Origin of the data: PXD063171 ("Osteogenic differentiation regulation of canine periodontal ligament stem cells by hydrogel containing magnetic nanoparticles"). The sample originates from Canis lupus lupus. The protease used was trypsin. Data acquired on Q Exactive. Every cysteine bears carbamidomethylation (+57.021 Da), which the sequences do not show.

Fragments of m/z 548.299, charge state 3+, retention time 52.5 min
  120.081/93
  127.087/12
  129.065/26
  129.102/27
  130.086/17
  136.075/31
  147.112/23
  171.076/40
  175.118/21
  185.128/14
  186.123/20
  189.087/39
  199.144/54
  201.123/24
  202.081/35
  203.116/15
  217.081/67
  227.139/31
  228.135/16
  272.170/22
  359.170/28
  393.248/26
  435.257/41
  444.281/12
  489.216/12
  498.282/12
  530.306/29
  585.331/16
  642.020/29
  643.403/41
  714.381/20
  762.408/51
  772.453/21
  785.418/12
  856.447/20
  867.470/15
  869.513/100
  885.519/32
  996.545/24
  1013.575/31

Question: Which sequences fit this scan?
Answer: TDLSNVQELLHFVK (0.99)

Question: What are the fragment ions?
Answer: 120.081: immonium F, 129.102: y1-H2O, 130.086: y1-NH3, 147.112: y1, 189.087: a2, 201.123: internal LS, 202.081: internal SN, 217.081: b2, 228.135: internal VQ, 393.248: y3, 498.282: y8-H2O++, 530.306: y4, 762.408: y13-H2O++, 885.519: y7, 996.545: y8-NH3, 1013.575: y8
Likely co-fragmented peptide: LAFLNVQAAEEALPR (3+, m/z 547.97): 175.118: y1, 185.128: b2, 272.170: y2, 585.331: y5, 714.381: y6, 785.418: y7, 856.447: y8